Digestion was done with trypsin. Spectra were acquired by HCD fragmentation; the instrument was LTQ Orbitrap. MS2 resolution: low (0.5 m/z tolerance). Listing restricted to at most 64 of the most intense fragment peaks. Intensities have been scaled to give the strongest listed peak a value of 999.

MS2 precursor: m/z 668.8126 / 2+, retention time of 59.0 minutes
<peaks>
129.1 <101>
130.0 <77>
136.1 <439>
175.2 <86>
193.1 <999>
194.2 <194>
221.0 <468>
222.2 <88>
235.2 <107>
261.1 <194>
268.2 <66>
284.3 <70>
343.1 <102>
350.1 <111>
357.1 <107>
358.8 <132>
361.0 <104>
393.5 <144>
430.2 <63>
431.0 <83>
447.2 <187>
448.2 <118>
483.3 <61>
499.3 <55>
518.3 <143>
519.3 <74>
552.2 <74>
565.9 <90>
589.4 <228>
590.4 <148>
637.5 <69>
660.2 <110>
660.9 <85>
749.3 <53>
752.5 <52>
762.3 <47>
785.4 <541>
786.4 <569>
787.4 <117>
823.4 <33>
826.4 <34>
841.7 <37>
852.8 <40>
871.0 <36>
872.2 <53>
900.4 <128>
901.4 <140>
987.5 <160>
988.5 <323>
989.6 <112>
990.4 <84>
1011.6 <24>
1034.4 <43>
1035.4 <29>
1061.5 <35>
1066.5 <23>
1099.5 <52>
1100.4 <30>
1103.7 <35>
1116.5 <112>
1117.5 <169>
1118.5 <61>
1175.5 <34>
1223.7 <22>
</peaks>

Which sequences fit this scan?
- GYESDPVAAWNK: 0.99

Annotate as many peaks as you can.
129.1 = y1-H2O; 136.1 = Imm-Y; 193.1 = a2; 221.0 = b2; 261.1 = y2; 350.1 = b3; 393.5 = y7 2+; 430.2 = y3-NH3; 447.2 = y3; 518.3 = y4; 552.2 = b5; 589.4 = y5; 785.4 = y7; 900.4 = y8; 987.5 = y9; 1099.5 = y10-NH3; 1100.4 = y10-NH3 isotope; 1116.5 = y10

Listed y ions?
y2, y3, y4, y5, y7, y8, y9 and y10.

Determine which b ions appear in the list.
b2, b3 and b5.

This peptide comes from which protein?
DNA topoisomerase 2 (top2b, Q1LUT2), residues 1101 to 1112.

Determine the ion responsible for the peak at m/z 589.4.
The peak at m/z 589.4 is the ion y5, which here means the last 5 residues (AAWNK), charge 1+.